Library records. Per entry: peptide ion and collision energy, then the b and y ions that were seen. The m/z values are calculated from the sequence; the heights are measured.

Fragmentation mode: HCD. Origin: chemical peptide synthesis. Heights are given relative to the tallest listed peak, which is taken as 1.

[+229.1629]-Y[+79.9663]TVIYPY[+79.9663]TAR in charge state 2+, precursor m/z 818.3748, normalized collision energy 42
673.316 : 1.00 "b3"
175.119 : 0.95 "y1"
786.400 : 0.88 "b4"
687.286 : 0.68 "y5"
574.248 : 0.66 "b2"
473.200 : 0.50 "b1"
850.349 : 0.43 "y6"
949.463 : 0.31 "b5"
246.156 : 0.27 "y2"
347.204 : 0.20 "y3"
963.434 : 0.20 "y7"
1163.550 : 0.11 "y9"
1062.502 : 0.10 "y8"
590.233 : 0.03 "y4"

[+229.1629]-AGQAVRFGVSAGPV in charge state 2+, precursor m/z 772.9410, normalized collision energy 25
1016.584 : 1.00 "b8"
665.875 : 0.85 "b12(2+)"
215.139 : 0.76 "y2"
301.207 : 0.73 "b1"
637.364 : 0.66 "b11(2+)"
272.160 : 0.41 "y3"
714.401 : 0.40 "b13(2+)"
1244.675 : 0.31 "y13"
486.287 : 0.28 "b3"
558.330 : 0.25 "b9(2+)"
430.230 : 0.24 "y5"
1330.743 : 0.24 "b12"
656.393 : 0.23 "b5"
480.285 : 0.20 "b7(2+)"
358.229 : 0.18 "b2"
557.324 : 0.17 "b4"
601.846 : 0.17 "b10(2+)"
889.489 : 0.16 "y9"
1059.595 : 0.16 "y11"

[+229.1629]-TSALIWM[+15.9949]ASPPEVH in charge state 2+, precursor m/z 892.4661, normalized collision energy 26
578.293 : 1.00 "y5"
1206.639 : 0.59 "b9"
156.077 : 0.43 "y1"
715.455 : 0.30 "b5"
255.145 : 0.19 "y2"
1119.607 : 0.16 "b8"
665.325 : 0.15 "y6"
901.534 : 0.15 "b6"
602.371 : 0.14 "b4"
481.241 : 0.11 "y4"
1048.570 : 0.09 "b7"
1628.856 : 0.07 "b13"
489.287 : 0.06 "b3"
736.362 : 0.06 "y7"
1069.477 : 0.06 "y9"
1529.787 : 0.05 "b12"
331.218 : 0.04 "b1"
418.250 : 0.02 "b2"
1182.561 : 0.02 "y10"
384.188 : 0.01 "y3"

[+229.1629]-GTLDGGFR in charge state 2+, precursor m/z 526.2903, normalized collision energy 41
436.230 : 1.00 "y4"
616.350 : 0.36 "b4"
175.119 : 0.27 "y1"
551.257 : 0.20 "y5"
388.239 : 0.19 "b2"
730.393 : 0.19 "b6"
501.323 : 0.15 "b3"
673.372 : 0.08 "b5"
287.192 : 0.06 "b1"
664.341 : 0.03 "y6"
322.187 : 0.02 "y2"
379.209 : 0.02 "y3"
765.389 : 0.02 "y7"

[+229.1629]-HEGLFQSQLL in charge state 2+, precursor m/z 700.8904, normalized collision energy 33
471.256 : 1.00 "b6(2+)"
578.801 : 0.67 "b8(2+)"
514.772 : 0.55 "b7(2+)"
666.377 : 0.55 "b4"
813.446 : 0.55 "b5"
941.504 : 0.34 "b6"
635.343 : 0.25 "b9(2+)"
407.226 : 0.23 "b5(2+)"
245.186 : 0.20 "y2"
496.272 : 0.12 "b2"
553.293 : 0.12 "b3"
1028.536 : 0.12 "b7"
1156.595 : 0.11 "b8"
367.229 : 0.08 "b1"
132.102 : 0.06 "y1"
373.245 : 0.02 "y3"
460.277 : 0.01 "y4"

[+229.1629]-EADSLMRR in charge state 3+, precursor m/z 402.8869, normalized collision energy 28
331.692 : 1.00 "y5(2+)"
545.277 : 0.62 "b3"
175.119 : 0.42 "y1"
632.309 : 0.19 "b4"
430.250 : 0.10 "b2"
359.213 : 0.09 "b1"
424.724 : 0.09 "y7(2+)"
516.771 : 0.08 "b7(2+)"
331.220 : 0.04 "y2"
462.261 : 0.04 "y3"
745.393 : 0.04 "b5"
231.634 : 0.03 "y3(2+)"
288.176 : 0.02 "y4(2+)"
389.205 : 0.02 "y6(2+)"
876.433 : 0.02 "b6"
166.114 : 0.01 "y2(2+)"
662.377 : 0.01 "y5"